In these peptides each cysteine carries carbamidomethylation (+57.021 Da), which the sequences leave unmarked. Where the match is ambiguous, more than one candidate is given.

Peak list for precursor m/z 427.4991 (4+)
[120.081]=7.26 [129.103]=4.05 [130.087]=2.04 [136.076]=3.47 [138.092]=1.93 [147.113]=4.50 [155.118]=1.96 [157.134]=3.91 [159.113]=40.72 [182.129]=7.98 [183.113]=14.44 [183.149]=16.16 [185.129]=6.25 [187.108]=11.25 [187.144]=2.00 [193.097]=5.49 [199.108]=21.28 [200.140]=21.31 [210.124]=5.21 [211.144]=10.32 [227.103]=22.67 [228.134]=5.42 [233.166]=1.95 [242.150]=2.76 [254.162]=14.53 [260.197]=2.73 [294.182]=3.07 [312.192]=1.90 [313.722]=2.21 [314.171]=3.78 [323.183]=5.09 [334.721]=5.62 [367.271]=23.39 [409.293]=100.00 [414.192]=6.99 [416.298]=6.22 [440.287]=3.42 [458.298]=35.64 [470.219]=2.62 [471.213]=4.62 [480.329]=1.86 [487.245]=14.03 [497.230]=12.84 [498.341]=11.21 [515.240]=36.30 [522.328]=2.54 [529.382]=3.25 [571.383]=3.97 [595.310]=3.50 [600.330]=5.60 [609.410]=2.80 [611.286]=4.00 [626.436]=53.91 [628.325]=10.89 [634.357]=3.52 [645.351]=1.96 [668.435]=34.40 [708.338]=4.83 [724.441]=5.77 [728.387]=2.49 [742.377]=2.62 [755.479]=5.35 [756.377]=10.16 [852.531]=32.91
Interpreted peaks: [(129.103, "y1-H2O"), (130.087, "y1-NH3"), (147.113, "y1"), (200.140, "y3-NH3 2+"), (254.162, "b2"), (313.722, "y5 2+"), (414.192, "b3"), (416.298, "y3"), (480.329, "int(PILR)"), (487.245, "a4"), (497.230, "b4-H2O"), (515.240, "b4"), (529.382, "y4"), (600.330, "a5"), (609.410, "y5-NH3"), (626.436, "y5"), (628.325, "b5"), (728.387, "a6"), (755.479, "y6"), (756.377, "b6"), (852.531, "y7")]
Possible peptides: {"RPCTIQVPEPILRK": "99%"}
Mods: only the fixed ones
Calculated monoisotopic mass: 1705.9661 Da
Taxon: Homo sapiens
Observed mass: 1705.967 Da

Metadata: Organism(s): Homo sapiens. Digested with trypsin. Acquired with HCD fragmentation.